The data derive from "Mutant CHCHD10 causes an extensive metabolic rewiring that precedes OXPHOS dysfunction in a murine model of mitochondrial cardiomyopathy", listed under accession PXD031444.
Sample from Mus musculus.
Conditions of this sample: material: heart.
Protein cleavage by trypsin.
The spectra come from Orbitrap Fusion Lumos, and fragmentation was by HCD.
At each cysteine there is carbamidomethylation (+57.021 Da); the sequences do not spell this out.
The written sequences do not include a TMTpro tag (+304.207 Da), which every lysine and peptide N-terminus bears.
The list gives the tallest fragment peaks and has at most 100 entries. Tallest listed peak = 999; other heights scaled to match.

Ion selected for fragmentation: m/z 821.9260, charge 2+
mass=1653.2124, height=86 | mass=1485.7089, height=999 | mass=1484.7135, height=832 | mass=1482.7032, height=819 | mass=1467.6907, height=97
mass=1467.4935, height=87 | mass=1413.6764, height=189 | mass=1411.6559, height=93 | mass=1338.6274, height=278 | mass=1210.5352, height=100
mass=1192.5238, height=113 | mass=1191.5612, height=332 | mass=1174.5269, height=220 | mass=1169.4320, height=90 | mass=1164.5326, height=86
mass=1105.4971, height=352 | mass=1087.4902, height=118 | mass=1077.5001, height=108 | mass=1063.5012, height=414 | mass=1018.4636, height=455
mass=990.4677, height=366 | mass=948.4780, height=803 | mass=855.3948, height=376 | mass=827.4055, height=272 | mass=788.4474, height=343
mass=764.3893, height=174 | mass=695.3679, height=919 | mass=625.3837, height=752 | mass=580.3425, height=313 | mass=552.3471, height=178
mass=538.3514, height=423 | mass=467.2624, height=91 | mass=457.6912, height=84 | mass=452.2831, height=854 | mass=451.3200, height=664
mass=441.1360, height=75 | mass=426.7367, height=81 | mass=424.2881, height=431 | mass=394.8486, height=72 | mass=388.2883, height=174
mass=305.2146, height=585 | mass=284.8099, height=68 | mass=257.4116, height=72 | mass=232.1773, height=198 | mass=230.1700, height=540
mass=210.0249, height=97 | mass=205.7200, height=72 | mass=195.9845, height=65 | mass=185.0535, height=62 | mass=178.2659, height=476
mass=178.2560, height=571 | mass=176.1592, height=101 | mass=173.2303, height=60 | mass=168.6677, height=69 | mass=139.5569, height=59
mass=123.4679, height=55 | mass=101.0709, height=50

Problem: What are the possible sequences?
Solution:
- FQDCYSSK, almost certain

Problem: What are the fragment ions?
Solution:
695.3679: b(3)+
452.2831: b(1)+
948.4780: y(5)+
625.3837: y(3)+
451.3200: y(1)+
305.2146: whole tag
1018.4636: b(5)+
424.2881: a(1)+
538.3514: y(2)+
1063.5012: y(6)+
855.3948: b(4)+
990.4677: a(5)+
1105.4971: b(6)+
788.4474: y(4)+
1191.5612: y(7)+
580.3425: b(2)+
827.4055: a(4)+
552.3471: a(2)+
1087.4902: b(6)-H2O+
1192.5238: b(7)+
1077.5001: a(6)+
1164.5326: a(7)+
101.0709: imm Q

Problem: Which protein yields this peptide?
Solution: Enoyl-CoA hydratase, mitochondrial (Echs1, Q8BH95), residues 108 to 115 (not unique: other genes encoding it, 1).

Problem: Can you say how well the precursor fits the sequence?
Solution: +3.4 ppm, based on a calculated m/z of 821.9232.

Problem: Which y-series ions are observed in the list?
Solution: y1, y2, y3, y4, y5, y6 and y7.